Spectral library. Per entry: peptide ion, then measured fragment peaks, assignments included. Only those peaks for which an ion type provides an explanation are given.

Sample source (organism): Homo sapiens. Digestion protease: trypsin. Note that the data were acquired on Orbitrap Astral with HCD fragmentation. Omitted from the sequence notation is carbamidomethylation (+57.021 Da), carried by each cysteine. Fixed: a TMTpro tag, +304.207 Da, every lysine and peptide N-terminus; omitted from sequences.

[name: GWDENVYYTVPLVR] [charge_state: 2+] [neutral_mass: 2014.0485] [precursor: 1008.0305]
         m/z    intensité  attribution
======================================
     136.076           20        imm Y
     175.119           97         y(1)
     211.144           34  internal PL
     257.161           26     y(2)-NH3
     305.214           32      tag ion
     310.212           21 internal VPL
     362.235           62         b(1)
     467.299           78     y(4)-NH3
     484.323           59         y(4)
     548.311           24         b(2)
     663.341           58         b(3)
     684.437           22         y(6)
     792.379           27         b(4)
     847.503           23         y(7)
     906.428           21         b(5)
    1005.496           49         b(6)
    1010.561           38         y(8)
    1168.557           29         b(7)
    1169.555           32 b(7) isotope
    1223.683           32        y(10)
    1224.686           34 y(10) isotope
    1352.718           78        y(11)
    1353.719          100 y(11) isotope
Reliability: 0.99

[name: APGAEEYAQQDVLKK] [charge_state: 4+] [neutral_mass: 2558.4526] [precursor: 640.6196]
         m/z    intensité  attribution
======================================
     136.075          100        imm Y
     200.102           11  internal AQ
     241.082            9 internal EE-H2O
     259.092           18  internal EE
     305.214            9      tag ion
     348.257            7         a(1)
     376.251           79         b(1)
     442.312           31       y(2)++
     451.318           35         y(1)
     484.202            9 internal PGAEE
     498.856           29       y(3)++
     530.326           27         b(3)
     548.391           30       y(4)++
     573.364           10         a(4)
     601.361           34         b(4)
     605.903           53       y(5)++
     661.419           11   y(6)-NH3++
     669.930           44       y(6)++
     724.946           11   y(7)-H2O++
     725.449           16   y(7)-NH3++
     730.402           45         b(5)
     733.959           18       y(7)++
     769.481            8       y(8)++
     831.454           11         a(6)
     859.445           92         b(6)
    1022.512           10         b(7)
    1093.559           11         b(8)
Reliability: 0.99

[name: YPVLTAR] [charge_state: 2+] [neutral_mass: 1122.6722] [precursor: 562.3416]
         m/z    intensité  attribution
======================================
     136.075           14        imm Y
     158.093           27     y(1)-NH3
     175.119          100         y(1)
     229.130           16     y(2)-NH3
     246.155           17         y(2)
     305.214           19      tag ion
     310.212           39 internal PVL
     330.176           19     y(3)-NH3
     440.282           33         a(1)
     460.286           13         y(4)
     468.277           98         b(1)
     639.382           14     y(6)-NH3
     656.411           61         y(6)
     664.399           53         b(3)
     777.484           12         b(4)
Reliability: 0.85
Other contenders: YPVITAR (0.10)